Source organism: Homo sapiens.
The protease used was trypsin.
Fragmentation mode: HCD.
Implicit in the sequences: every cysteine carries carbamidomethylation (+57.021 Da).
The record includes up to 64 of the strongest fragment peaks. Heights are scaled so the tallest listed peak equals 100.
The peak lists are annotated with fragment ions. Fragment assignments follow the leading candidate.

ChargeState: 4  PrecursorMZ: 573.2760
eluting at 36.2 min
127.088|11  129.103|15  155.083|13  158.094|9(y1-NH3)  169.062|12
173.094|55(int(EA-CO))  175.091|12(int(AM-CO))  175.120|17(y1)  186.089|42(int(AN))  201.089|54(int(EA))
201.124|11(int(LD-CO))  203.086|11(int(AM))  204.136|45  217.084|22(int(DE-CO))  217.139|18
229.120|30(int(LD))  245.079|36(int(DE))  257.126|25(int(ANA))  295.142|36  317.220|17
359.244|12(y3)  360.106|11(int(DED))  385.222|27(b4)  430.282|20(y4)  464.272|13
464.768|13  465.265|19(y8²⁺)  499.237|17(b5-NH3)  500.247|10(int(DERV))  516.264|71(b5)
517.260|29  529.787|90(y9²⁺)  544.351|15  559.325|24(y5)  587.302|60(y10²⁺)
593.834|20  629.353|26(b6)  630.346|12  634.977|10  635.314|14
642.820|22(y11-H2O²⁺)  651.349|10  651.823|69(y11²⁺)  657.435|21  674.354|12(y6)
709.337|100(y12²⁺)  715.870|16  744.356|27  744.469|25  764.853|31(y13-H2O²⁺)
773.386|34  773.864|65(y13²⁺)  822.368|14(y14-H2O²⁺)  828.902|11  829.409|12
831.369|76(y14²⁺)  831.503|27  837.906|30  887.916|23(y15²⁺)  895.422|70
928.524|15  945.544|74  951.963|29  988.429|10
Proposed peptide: KANAMLDEDEDERVDEAALR - 99%
Molecular formula: C92H152N28O38S
Calculated monoisotopic mass: 2289.0543 Da
Precursor mass error: +9.0 ppm
Precursor neutral mass: 2289.075 Da